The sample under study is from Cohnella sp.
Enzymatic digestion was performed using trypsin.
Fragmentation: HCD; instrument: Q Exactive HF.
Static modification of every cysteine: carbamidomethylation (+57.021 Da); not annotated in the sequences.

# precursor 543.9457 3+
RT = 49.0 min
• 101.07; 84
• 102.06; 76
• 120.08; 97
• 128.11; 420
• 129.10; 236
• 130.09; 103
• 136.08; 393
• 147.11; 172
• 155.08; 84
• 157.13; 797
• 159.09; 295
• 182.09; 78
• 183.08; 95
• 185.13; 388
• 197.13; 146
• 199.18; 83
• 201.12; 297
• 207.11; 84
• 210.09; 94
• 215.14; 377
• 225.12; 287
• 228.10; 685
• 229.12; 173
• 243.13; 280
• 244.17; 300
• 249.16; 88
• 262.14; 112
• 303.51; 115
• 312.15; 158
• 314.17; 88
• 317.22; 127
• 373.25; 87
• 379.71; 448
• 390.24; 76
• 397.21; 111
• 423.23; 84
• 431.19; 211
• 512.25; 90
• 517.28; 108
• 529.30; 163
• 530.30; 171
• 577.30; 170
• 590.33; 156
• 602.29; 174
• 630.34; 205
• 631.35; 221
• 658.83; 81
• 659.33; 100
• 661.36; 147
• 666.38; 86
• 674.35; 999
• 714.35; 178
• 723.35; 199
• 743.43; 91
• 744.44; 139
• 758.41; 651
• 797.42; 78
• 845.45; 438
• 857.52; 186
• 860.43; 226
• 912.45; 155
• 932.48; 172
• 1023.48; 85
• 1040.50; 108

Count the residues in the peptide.
The peptide has 13 residues.

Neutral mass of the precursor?
That works out to 1628.815 Da: (m/z − 1.00728) × 3.

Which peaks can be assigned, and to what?
- y1 +K, 147.11
- y2 +D, 262.14
- y3 +K, 390.24
- y5 +YL, 666.38
- y6 +M, 797.42
- y7 +D, 912.45
- y8 +Q, 1040.50
- y9²⁺ +Y, 602.29
- y10²⁺ +L, 658.83
- y11²⁺ +E, 723.35
- b2 +AL, 185.13
- b3 +E, 314.17
- y1-H2O, 129.10
- y1-NH3, 130.09
- y8-NH3, 1023.48
- y8-NH3²⁺, 512.25
- y11-H2O²⁺, 714.35
- a2, 157.13
- immonium Q, 101.07
- immonium E, 102.06
- immonium Y, 136.08
- y10²⁺+i, 659.33

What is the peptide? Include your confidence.
ALELYQDMYLKDK - confident, 99%

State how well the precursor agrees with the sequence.
Against the calculated m/z of 543.9446, the error is +2.0 ppm.

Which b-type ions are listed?
b2 and b3.

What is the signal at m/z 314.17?
The annotation at m/z 314.17 is b3, which stands for the first 3 residues (ALE), charge 1+.

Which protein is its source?
Sugar ABC transporter substrate-binding protein (KB449_30945, A0ABT6TSU7, Cohnella hashimotonis), residues 265 to 277.